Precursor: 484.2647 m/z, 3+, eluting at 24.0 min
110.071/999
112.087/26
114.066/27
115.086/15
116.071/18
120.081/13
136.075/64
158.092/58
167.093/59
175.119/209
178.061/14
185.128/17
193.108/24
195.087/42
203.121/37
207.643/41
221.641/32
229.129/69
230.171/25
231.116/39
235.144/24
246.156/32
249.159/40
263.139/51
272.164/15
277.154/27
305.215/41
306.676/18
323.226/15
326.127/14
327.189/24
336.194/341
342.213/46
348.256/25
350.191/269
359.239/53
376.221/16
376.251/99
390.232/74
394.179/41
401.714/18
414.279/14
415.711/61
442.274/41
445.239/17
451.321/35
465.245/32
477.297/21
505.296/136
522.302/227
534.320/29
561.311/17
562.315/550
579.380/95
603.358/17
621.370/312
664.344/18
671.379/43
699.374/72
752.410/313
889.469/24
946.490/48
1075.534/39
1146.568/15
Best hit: [TMTpro]-AEGHMVYLAR
Probability: 0.99
Alternative assignments: none
PTMs: a TMTpro tag on the N-terminus; Explained intensity: 82%; Backbone bonds with an ion: 9 of 9; Source protein: Serine/threonine-protein kinase Nek1 (NEK1, Q96PY6); Position in protein: 551-560; Species: Homo sapiens; Neutral mass: 1449.772 Da
Ions assigned: 110.071 Imm-H, 112.087 Imm-R-NH3, 136.075 Imm-Y, 158.092 y1-NH3, 167.093 int GH-CO, 175.119 y1, 185.128 int LA, 195.087 int GH, 203.121 int MV-CO, 229.129 y2-NH3, 231.116 int MV, 235.144 int VY-CO, 246.156 y2, 249.159 int YL-CO, 263.139 int VY, 277.154 int YL, 305.215 whole tag, 326.127 int GHM, 342.213 y3-NH3, 348.256 a1, 350.191 b4^2+, 359.239 y3, 376.221 int VYL, 376.251 b1, 394.179 int MVY, 415.711 b5^2+, 445.239 y7^2+, 465.245 b6^2+, 477.297 a2, 505.296 b2, 522.302 y4, 534.320 a3, 562.315 b3, 621.370 y5, 671.379 a4, 699.374 b4, 752.410 y6, 889.469 y7, 946.490 y8, 1075.534 y9

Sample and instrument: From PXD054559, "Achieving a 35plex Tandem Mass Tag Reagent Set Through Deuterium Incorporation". The sample is from Homo sapiens. Sample conditions: material: cells. Proteins were proteolysed with trypsin. Fragmentation type: HCD.